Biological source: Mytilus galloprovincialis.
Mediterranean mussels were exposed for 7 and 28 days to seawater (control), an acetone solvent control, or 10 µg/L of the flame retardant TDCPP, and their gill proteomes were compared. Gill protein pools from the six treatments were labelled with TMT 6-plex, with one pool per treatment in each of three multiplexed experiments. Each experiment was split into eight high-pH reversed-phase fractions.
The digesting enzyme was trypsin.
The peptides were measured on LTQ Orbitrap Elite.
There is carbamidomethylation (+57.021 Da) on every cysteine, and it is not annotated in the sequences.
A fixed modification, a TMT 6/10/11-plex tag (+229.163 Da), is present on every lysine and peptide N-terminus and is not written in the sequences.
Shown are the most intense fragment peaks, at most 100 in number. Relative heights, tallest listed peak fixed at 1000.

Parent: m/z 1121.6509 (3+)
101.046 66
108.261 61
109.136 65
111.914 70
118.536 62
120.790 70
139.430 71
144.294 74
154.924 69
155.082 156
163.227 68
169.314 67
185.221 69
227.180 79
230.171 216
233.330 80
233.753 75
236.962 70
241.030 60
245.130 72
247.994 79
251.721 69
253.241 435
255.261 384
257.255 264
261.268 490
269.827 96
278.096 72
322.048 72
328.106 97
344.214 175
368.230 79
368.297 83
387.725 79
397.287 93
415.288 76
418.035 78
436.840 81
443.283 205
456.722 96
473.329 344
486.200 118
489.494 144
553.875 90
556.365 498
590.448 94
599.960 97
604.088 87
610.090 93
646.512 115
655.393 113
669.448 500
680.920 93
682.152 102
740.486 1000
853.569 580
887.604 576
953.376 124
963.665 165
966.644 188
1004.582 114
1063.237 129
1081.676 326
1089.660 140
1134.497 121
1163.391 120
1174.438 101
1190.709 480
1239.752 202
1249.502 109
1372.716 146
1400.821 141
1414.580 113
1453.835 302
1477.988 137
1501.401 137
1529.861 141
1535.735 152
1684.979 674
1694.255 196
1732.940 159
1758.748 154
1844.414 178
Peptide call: NVLIAILDTGVDPGAPGLQVTSDGKPK (99%)
Modified residues: only the fixed ones
Formula: C142[13C]12H259N34[15N]3O45
Monoisotopic mass: 3361.9429 Da
Mass error: -3.6 ppm
Bonds covered: 15 of 26
Residues the ladder does not order: T9-G10, V11-D12, P13-A15, P16-V20, S22-D23, G24-K25, P26-K27
Ion assignments: {"155.082": "int(PG)", "230.171": "cleaved tag", "344.214": "b1", "415.288": "a2", "443.283": "b2", "473.329": "y2", "556.365": "b3", "669.448": "b4", "740.486": "b5", "853.569": "b6", "887.604": "y4", "966.644": "b7", "1081.676": "b8", "1089.660": "y6", "1190.709": "y7", "1239.752": "b10", "1400.821": "y9-NH3", "1453.835": "b12", "1684.979": "y12"}